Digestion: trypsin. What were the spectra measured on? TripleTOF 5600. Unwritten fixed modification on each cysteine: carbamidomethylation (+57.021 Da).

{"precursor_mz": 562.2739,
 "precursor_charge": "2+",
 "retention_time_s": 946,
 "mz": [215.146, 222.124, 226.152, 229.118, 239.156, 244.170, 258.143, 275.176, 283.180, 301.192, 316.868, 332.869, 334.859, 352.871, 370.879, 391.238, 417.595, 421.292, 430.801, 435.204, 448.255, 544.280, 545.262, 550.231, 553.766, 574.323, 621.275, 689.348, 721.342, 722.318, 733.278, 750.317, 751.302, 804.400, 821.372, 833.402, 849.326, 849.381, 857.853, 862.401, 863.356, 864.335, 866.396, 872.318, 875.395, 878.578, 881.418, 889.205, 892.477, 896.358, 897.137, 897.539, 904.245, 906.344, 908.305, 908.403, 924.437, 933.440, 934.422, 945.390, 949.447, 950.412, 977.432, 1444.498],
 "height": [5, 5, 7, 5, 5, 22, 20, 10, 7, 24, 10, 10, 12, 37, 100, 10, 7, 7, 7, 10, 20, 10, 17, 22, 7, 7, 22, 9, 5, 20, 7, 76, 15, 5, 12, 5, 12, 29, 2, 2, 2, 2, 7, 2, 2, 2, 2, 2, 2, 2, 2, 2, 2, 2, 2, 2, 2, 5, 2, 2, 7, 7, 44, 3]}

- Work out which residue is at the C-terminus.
  Lysine, i.e. K.

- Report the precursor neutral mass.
  Subtract 1.00728 from the m/z and multiply the result by 2: 1122.533 Da.

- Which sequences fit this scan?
  RYDDAEVQK (confidence 99%)

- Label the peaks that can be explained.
  y2-NH3 258.143
y2 275.176
b3 435.204
b4 550.231
p-NH3 2+ 553.766
y5 574.323
b5 621.275
y6 689.348
a6 722.318
b6-NH3 733.278
b6 750.317
b7 849.381
y8-H2O 949.447
y8-NH3 950.412
b8 977.432

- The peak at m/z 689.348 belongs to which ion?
  Ion: y6. m/z: 689.348. Corresponds to the last 6 residues (DAEVQK), charge 1+.

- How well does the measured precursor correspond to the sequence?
  m/z calculated: 562.2726. Resulting error: +2.4 ppm.

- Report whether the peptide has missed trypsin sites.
  1 left uncut: after R1.